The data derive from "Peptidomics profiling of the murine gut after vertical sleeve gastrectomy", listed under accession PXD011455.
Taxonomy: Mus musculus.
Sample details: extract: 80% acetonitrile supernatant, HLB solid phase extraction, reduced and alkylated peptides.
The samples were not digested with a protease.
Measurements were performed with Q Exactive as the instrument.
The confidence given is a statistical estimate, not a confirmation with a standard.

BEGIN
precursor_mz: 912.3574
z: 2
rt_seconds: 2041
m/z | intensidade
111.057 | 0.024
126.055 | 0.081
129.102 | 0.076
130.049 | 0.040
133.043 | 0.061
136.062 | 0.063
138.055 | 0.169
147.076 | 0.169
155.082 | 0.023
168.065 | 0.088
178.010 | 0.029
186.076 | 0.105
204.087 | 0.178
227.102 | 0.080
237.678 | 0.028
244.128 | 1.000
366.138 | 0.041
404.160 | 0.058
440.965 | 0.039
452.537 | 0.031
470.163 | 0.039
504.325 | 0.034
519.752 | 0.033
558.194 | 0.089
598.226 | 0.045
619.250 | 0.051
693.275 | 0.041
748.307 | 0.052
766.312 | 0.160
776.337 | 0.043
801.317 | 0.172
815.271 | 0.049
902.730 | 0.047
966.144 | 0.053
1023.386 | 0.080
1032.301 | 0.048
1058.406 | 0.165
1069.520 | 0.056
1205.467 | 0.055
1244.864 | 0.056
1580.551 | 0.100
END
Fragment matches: 147.076 y1+, 244.128 y2+, 404.160 y3+, 801.317 y7+, 1058.406 y9+, 1205.467 y10+, 619.250 b5+, 766.312 b6+, 1023.386 b8+, 130.049 y1-NH3+, 227.102 y2-NH3+, 748.307 b6-H2O+, 558.194 int. PDQGC(cam), 598.226 int. PC(cam)PDQ, 133.043 immonium C(cam)
Matches:
1. ESNKC(cam)FPC(cam)PDQGC(cam)PQ (confidence 0.90)
Mods: carbamidomethylation on C5, carbamidomethylation on C8 and carbamidomethylation on C13; Formula: C73H110N22O27S3; Precursor mass error: -3.9 ppm; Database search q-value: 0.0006; Protein: Inactive pancreatic lipase-related protein 1 (Pnliprp1, Q5BKQ4); Residues: 310-324; Observed mass: 1822.700 Da; Order taken from the database: E1-C5, P7-C8, P9-G12